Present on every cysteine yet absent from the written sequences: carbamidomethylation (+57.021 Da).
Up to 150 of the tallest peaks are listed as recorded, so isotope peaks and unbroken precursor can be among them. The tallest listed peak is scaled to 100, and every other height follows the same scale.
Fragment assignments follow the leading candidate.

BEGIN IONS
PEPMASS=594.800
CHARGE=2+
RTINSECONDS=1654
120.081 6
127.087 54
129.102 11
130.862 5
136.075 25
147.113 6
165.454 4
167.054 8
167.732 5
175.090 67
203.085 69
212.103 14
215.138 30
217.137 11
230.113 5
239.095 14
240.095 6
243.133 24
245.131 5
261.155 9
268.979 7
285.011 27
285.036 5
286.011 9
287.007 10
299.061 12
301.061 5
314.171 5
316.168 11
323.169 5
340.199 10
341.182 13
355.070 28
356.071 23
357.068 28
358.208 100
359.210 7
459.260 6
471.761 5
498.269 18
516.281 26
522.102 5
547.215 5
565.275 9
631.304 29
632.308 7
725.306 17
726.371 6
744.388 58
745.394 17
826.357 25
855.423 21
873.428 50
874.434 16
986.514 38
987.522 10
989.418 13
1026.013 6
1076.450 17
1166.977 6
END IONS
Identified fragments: y1 147.113 | y2 261.155 | y3 358.208 | y4 459.260 | y5 516.281 | y6 631.304 | y7 744.388 | y8 873.428 | y9 986.514 | b2 203.085 | b3 316.168 | y1-H2O 129.102 | y3-H2O 340.199 | y3-NH3 341.182 | y5-H2O 498.269 | y7-H2O 726.371 | y8-H2O 855.423 | a2 175.090 | internal PN 212.103 | internal IE-CO 215.138 | internal MI-CO 217.137 | internal IE 243.133 | internal MI 245.131 | y3 isotope 359.210 | y6 isotope 632.308 | y7 isotope 745.394 | y8 isotope 874.434 | y9 isotope 987.522
Putative IDs:
#1 AMIELDGTPNK (99%)
Modified residues: none; Chemical formula: C50H85N13O18S; Order taken from the database: A1-M2

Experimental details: Cleavage enzyme: trypsin. The spectra come from Q Exactive HF, and fragmentation was by HCD.